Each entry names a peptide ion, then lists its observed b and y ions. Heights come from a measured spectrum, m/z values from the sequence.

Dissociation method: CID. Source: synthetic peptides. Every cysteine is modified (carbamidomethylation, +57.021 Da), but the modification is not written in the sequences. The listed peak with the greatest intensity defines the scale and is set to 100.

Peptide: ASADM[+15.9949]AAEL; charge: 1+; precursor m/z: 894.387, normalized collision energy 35
403.219	3	y4+
492.176	7	b5+
550.254	3	y5+
563.213	12	b6+
634.250	34	b7+
665.281	4	y6+
736.318	8	y7+
763.293	100	b8+

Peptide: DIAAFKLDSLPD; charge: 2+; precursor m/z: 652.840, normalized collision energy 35
229.118	3	b2+
231.098	41	y2+
300.155	6	b3+
344.182	4	y3+
371.193	5	b4+
431.214	4	y4+
518.261	6	b5+
537.795	2	b10++
538.785	7	y10++
546.241	2	y5+
586.322	8	b11++
759.440	4	b7+
787.420	8	y7+
874.467	9	b8+
934.488	13	y8+
961.499	8	b9+
1005.525	7	y9+
1074.583	100	b10+
1076.562	14	y10+

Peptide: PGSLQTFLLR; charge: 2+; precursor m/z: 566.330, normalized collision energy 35
175.119	5	y1+
242.114	18	b3+
288.203	8	y2+
325.205	1	y5++
355.198	12	b4+
401.287	13	y3+
483.256	14	b5+
517.803	2	y9++
548.355	42	y4+
584.304	1	b6+
649.403	58	y5+
731.372	3	b7+
777.462	100	y6+
844.456	3	b8+
890.546	15	y7+
957.540	6	b9+
977.578	27	y8+
1034.599	22	y9+

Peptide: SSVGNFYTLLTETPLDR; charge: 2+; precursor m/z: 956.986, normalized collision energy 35
500.283	60	y4+
529.298	1	y9++
592.273	5	b6+
601.330	69	y5+
730.373	38	y6+
734.888	2	y12++
755.336	5	b7+
820.420	6	y14++
831.421	100	y7+
856.384	5	b8+
913.470	2	y16++
944.505	52	y8+
969.468	4	b9+
1057.589	28	y9+
1082.552	17	b10+
1158.636	38	y10+
1183.599	6	b11+
1312.642	14	b12+
1321.700	37	y11+
1413.690	16	b13+
1468.768	10	y12+
1582.811	2	y13+
1623.826	2	b15+
1639.833	3	y14+
1738.901	3	y15+

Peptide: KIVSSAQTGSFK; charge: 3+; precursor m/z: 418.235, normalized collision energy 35
270.145	20	y5++
294.181	30	y2+
334.174	50	y6++
341.255	30	b3+
357.711	60	b7++
408.235	100	b8++
438.235	50	y4+
506.259	10	y10++
515.319	20	b5+
539.282	70	y5+
553.796	50	b11++
562.801	10	y11++
586.356	40	b6+
667.341	30	y6+